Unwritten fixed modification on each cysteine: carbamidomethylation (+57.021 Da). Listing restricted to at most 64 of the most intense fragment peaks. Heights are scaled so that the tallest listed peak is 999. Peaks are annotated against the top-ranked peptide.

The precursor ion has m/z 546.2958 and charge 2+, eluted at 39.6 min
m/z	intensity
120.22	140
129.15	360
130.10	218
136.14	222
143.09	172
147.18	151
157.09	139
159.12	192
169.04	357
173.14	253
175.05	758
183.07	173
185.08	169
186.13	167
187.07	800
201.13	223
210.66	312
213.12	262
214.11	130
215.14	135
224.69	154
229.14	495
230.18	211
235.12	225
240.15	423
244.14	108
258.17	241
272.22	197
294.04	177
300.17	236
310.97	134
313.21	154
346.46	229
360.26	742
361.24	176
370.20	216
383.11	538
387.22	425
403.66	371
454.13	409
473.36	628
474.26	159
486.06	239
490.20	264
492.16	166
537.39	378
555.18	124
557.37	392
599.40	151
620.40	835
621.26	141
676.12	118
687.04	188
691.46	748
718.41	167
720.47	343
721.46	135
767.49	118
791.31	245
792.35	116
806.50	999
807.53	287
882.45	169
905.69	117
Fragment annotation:
mz,ion
120.22,immonium F
157.09,y1-H2O
159.12,a2
169.04,b2-H2O
175.05,y1
187.07,b2
258.17,a3
346.46,y6 2+
360.26,y3
361.24,y3 M+1
383.11,b4-H2O
403.66,y7 2+
473.36,y4
474.26,y4 M+1
537.39,prec-H2O 2+
620.40,y5
621.26,y5 M+1
691.46,y6
806.50,y7
807.53,y7 M+1
905.69,y8
What it could be:
  EGVDAFLGKR (secure)
Calculated mass: 1090.5771 Da
Error: -0.1 ppm
Cleavages seen: 7 of 9
Source protein: Enoyl-CoA hydratase/isomerase (MSMEG_4299, A0R088)
Residues: 247-256
Species: Mycolicibacterium smegmatis
Precursor neutral mass: 1090.577 Da

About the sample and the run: The sample originates from Mycolicibacterium smegmatis. Experimental condition: material: whole cells; medium: Middlebrook 7H9; time: mid-exponential phase (OD600 0.8); genotype: nagA deletion mutant. The digest was prepared with trypsin. Source instrument: Orbitrap Fusion. Fragment tolerance: 0.5 m/z.